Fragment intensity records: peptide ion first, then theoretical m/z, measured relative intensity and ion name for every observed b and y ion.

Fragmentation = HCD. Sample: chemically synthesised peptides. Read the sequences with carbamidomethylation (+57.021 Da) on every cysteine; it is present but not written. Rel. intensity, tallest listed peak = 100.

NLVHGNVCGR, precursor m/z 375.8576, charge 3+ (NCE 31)
	[175.1190, 20%] <y1>
	[196.5892, 5%] <y3²⁺>
	[228.1343, 4%] <b2>
	[232.1404, 64%] <y2>
	[246.1234, 4%] <y4²⁺>
	[327.2027, 1%] <b3>
	[392.1711, 100%] <y3>
	[400.1850, 62%] <y7²⁺>
	[449.7192, 7%] <y8²⁺>
	[464.2616, 1%] <b4>
	[491.2395, 11%] <y4>
	[506.2613, 1%] <y9²⁺>
	[521.2831, 1%] <b5>
	[605.2824, 10%] <y5>
	[635.3260, 2%] <b6>
	[662.3039, 68%] <y6>
	[799.3628, 7%] <y7>

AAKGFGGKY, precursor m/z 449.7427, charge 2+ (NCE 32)
	[143.0815, 19%] <b2>
	[182.0812, 43%] <y1>
	[271.1765, 4%] <b3>
	[310.1761, 22%] <y2>
	[328.1979, 16%] <b4>
	[359.2057, 3%] <b8²⁺>
	[367.1976, 9%] <y3>
	[378.7056, 45%] <y7²⁺>
	[414.2242, 20%] <y8²⁺>
	[424.2191, 27%] <y4>
	[475.2664, 11%] <b5>
	[532.2878, 8%] <b6>
	[571.2875, 21%] <y5>
	[589.3093, 18%] <b7>
	[628.3090, 100%] <y6>
	[717.4042, 13%] <b8>
	[756.4039, 36%] <y7>
	[827.4410, 6%] <y8>

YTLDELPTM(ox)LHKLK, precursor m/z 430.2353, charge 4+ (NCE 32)
	[147.1128, 32%] <y1>
	[260.1969, 20%] <y2>
	[263.1790, 1%] <y4²⁺>
	[265.1183, 33%] <b2>
	[319.7210, 1%] <y5²⁺>
	[328.5284, 27%] <y8³⁺>
	[378.2024, 3%] <b3>
	[388.2918, 16%] <y3>
	[393.2387, 7%] <y6²⁺>
	[443.7626, 26%] <y7²⁺>
	[492.2890, 100%] <y8²⁺>
	[493.2293, 27%] <b4>
	[525.3508, 18%] <y4>
	[548.8310, 1%] <y9²⁺>
	[622.2719, 18%] <b5>
	[638.4348, 14%] <y5>
	[785.4702, 12%] <y6>
	[886.5179, 14%] <y7>
	[983.5707, 2%] <y8>

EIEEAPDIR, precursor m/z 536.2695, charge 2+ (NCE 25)
	[175.1190, 5%] <y1>
	[243.1339, 21%] <b2>
	[250.6450, 17%] <y4²⁺>
	[286.1635, 5%] <y5²⁺>
	[288.2030, 42%] <y2>
	[350.6848, 1%] <y6²⁺>
	[372.1765, 6%] <b3>
	[403.2299, 5%] <y3>
	[415.2061, 6%] <y7²⁺>
	[471.7482, 3%] <y8²⁺>
	[500.2827, 100%] <y4>
	[501.2191, 3%] <b4>
	[571.3198, 58%] <y5>
	[572.2562, 2%] <b5>
	[700.3624, 44%] <y6>
	[784.3359, 1%] <b7>
	[829.4050, 65%] <y7>
	[942.4891, 1%] <y8>